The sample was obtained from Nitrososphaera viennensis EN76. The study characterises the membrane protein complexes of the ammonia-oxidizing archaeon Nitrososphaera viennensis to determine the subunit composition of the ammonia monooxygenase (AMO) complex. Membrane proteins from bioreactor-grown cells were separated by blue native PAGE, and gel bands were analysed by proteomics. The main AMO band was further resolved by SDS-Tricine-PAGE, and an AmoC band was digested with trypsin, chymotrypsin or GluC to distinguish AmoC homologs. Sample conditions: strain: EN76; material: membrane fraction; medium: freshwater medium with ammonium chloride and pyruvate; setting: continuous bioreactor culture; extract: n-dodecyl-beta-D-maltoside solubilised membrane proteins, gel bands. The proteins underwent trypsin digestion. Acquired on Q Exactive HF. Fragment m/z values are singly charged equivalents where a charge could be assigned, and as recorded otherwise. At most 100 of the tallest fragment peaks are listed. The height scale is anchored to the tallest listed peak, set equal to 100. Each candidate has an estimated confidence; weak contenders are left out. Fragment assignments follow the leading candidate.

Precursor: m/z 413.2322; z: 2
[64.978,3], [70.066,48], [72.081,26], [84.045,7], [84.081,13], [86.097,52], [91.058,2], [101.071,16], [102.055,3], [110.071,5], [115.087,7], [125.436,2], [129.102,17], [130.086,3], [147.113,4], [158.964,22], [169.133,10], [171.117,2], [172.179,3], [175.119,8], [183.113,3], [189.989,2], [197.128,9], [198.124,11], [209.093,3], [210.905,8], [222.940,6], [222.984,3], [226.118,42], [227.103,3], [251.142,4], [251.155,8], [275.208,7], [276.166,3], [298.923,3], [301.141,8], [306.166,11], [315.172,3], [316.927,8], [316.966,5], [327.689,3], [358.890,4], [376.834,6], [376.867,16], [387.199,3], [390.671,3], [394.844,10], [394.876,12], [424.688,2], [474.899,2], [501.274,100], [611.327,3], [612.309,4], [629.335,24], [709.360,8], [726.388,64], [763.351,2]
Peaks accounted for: 175.119 = y1 +R, 276.166 = y2 +T, 501.274 = y4 +PQ, 251.142 = y4++, 629.335 = y5 +Q, 315.172 = y5++, 726.388 = y6 +P, 197.128 = b2 +VP, 387.199 = y3-NH3, 611.327 = y5-H2O, 612.309 = y5-NH3, 306.166 = y5-H2O++, 709.360 = y6-NH3, 169.133 = a2, 198.124 = internal-PQ-CO, 226.118 = internal-PQ, 70.066 = imm. P, 72.081 = imm. V, 84.045 = imm. Q-NH3, 101.071 = imm. Q
Best match: VPQPQTR (almost certain, 99%)
Molecular formula: C35H60N12O11
Theoretical neutral mass: 824.4505 Da
Precursor mass error: -0.7 ppm
Backbone bonds with an ion: 5 of 6
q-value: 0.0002
Species: Nitrososphaera viennensis
Neutral mass: 824.450 Da
Order taken from the database: P4-Q5